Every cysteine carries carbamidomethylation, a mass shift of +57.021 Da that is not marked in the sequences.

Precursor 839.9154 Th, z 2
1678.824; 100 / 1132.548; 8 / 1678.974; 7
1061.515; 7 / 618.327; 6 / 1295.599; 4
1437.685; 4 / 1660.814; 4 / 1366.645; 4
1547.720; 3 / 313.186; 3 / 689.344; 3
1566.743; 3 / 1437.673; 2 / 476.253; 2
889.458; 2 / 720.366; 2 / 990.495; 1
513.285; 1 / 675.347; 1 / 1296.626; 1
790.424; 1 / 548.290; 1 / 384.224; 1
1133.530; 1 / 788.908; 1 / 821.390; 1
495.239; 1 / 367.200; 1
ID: LQAAYAGDK(+72.02)ADDIQK, probability 75%
Labelled peaks:
| m/z | ion |
|---|---|
| 313.186 | b3 |
| 367.200 | b4-NH3 |
| 384.224 | b4 |
| 618.327 | b6 |
| 675.347 | b7 |
| 689.344 | y6 |
| 889.458 | y7 |
| 990.495 | b9 |
| 1061.515 | b10 |
| 1132.548 | y10 |
| 1295.599 | y11 |
| 1366.645 | y12 |
| 1437.685 | y13 |
| 1547.720 | y14-H2O |
| 1678.824 | precursor |

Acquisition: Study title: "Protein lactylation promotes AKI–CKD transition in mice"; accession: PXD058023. Taxonomy: Mus musculus. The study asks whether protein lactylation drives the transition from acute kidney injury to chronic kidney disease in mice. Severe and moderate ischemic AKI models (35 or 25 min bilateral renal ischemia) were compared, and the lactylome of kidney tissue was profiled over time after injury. Sample conditions: material: kidney. Peptides were produced with trypsin as the protease. Instrument for these spectra: timsTOF Pro. These are deconvoluted peaks, so an ion of higher charge, the precursor included, can appear at its 1+ m/z.